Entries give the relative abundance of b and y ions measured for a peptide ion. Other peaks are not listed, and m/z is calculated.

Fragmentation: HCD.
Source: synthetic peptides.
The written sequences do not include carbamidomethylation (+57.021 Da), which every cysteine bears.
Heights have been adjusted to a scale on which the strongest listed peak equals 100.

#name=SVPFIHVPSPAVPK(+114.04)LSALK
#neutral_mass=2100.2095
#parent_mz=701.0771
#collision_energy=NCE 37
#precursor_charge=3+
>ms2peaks
147.113/13 y1;
187.108/11 b2;
260.197/4 y2;
284.160/2 b3;
331.234/2 y3;
418.266/9 y4;
435.774/37 y7++;
485.308/2 y8++;
531.350/12 y5;
544.313/2 b5;
569.353/3 y10++;
681.372/10 b6;
773.488/7 y6;
780.440/12 b7;
870.541/100 y7;
877.493/1 b8;
964.525/3 b9;
969.609/8 y8;
1040.646/3 y9;
1132.615/3 b11;
1137.699/7 y10;
1224.731/1 y11;
1321.784/18 y12;
1420.852/2 y13

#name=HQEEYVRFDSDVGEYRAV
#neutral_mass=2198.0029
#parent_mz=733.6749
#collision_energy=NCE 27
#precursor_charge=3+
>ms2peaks
266.125/46 b2;
471.725/4 b7++;
508.288/23 y4;
524.210/4 b4;
602.773/23 b9++;
694.352/15 y6;
703.802/35 b11++;
707.341/4 y12++;
753.336/8 b12++;
793.420/23 y7;
838.407/12 y14++;
846.368/19 b14++;
902.929/19 y15++;
967.450/100 y16++;
995.479/15 y9;
1031.479/81 y17++

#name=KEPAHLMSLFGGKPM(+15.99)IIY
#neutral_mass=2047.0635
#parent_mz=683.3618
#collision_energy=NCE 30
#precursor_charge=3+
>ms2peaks
182.081/100 y1;
258.145/7 b2;
282.150/22 b5++;
295.165/41 y2;
338.692/47 b6++;
390.720/3 y6++;
404.213/26 b7++;
426.235/10 b4;
447.729/43 b8++;
504.271/46 b9++;
563.294/34 b5;
577.818/29 y10++;
606.316/9 b11++;
652.337/22 y5;
676.378/18 b6;
698.874/10 b13++;
747.400/21 b14++;
780.432/6 y6;
807.418/12 b7;
820.918/15 b15++;
837.454/9 y7;
877.460/54 b16++;
894.475/56 y8;
895.970/10 y16++;
934.002/16 b17++;
1007.534/22 b9;
1041.544/29 y9;
1154.603/9 b10;
1241.660/7 y11;
1372.700/4 y12

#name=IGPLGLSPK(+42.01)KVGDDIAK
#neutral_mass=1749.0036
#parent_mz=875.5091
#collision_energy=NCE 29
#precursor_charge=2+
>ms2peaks
147.113/17 y1;
218.150/26 y2;
268.166/37 b3;
331.234/17 y3;
381.250/12 b4;
438.271/31 b5;
446.261/23 y4;
551.355/24 b6;
556.819/4 y10++;
600.335/6 y11++;
618.309/29 y6;
638.387/14 b7;
685.388/24 y13++;
710.396/16 b14++;
717.378/16 y7;
790.456/99 y15++;
802.456/6 b16++;
818.967/58 y16++;
845.473/13 y8;
1015.578/6 y9;
1033.641/4 b10;
1112.631/100 y10;
1132.709/12 b11;
1199.663/78 y11;
1304.757/7 b13;
1312.747/26 y12;
1369.769/35 y13;
1419.784/17 b14;
1482.853/5 y14;
1532.868/12 b15

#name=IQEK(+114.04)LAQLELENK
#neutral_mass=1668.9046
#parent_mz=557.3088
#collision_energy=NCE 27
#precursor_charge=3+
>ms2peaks
147.113/8 y1;
242.150/58 b2;
261.156/40 y2;
307.169/2 b4++;
363.711/7 b5++;
371.193/15 b3;
373.208/9 y6++;
390.198/21 y3;
399.229/18 b6++;
437.237/6 y7++;
463.259/17 b7++;
472.756/3 y8++;
503.282/62 y4;
519.801/6 b8++;
529.298/2 y9++;
584.322/4 b9++;
613.330/16 b4;
632.325/90 y5;
650.367/11 y10++;
705.385/3 b11++;
714.888/22 y11++;
726.414/20 b5;
745.409/100 y6;
762.407/9 b12++;
778.918/10 y12++;
797.452/21 b6;
873.468/35 y7;
925.510/13 b7;
944.505/27 y8;
1038.594/2 b8;
1057.589/11 y9;
1167.637/1 b9

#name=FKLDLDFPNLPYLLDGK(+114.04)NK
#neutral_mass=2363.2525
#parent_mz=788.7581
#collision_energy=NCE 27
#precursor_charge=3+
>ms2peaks
147.113/4 y1;
261.156/8 y2;
276.171/7 b2;
545.782/11 b9++;
560.315/23 y4;
581.317/82 y9++;
602.324/20 b10++;
617.366/8 b5;
637.859/6 y10++;
650.850/6 b11++;
675.342/41 y5;
732.393/19 b6;
743.407/13 y12++;
788.924/57 b13++;
816.941/6 y13++;
845.466/5 b14++;
879.461/27 b7;
901.510/36 y7;
1064.573/22 y8;
1090.557/47 b9;
1161.626/100 y9;
1203.641/46 b10;
1463.757/5 b12